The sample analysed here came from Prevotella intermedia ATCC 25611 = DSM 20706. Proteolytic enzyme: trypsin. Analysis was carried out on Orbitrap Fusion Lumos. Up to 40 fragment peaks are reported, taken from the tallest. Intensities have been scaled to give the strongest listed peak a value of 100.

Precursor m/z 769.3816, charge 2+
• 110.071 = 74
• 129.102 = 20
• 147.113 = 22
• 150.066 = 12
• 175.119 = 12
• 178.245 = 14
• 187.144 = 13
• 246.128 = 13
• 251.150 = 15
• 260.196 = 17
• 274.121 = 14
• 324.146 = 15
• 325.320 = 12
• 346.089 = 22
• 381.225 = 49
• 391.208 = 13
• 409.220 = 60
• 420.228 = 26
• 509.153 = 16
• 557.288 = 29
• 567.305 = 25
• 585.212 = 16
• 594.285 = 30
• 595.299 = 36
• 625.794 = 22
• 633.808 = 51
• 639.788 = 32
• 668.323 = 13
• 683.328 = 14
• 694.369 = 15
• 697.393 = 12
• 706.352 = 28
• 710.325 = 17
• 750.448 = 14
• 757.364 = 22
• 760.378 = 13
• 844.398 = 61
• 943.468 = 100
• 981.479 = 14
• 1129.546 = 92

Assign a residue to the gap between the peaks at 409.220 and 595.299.
Observed 186.079, residue mass 186.079, matched to tryptophan (W).

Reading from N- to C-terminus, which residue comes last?
The residue is lysine (K).

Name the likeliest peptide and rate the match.
GTLHWVSAEHC[Carbamidomethyl]LK
Match probability: 0.99
Alternative assignments: none found

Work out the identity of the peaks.
110.07 is Imm-H | 129.10 is y1-H2O | 147.11 is y1 | 246.13 is internal C[Carbamidomethyl]L-CO | 251.15 is internal LH | 260.20 is y2 | 274.12 is internal C[Carbamidomethyl]L | 324.15 is internal HW | 381.23 is a4 | 409.22 is b4 | 420.23 is y3 | 557.29 is y4 | 567.31 is a5 | 595.30 is b5 | 633.81 is y10 2+ | 639.79 is b11 2+ | 668.32 is y5-H2O | 694.37 is b6 | 757.36 is y6 | 760.38 is p-H2O 2+ | 844.40 is y7 | 943.47 is y8 | 981.48 is b9 | 1129.55 is y9

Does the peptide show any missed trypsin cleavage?
Count: 0.

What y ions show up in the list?
y1, y2, y3, y4, y6, y7, y8, y9 and y10.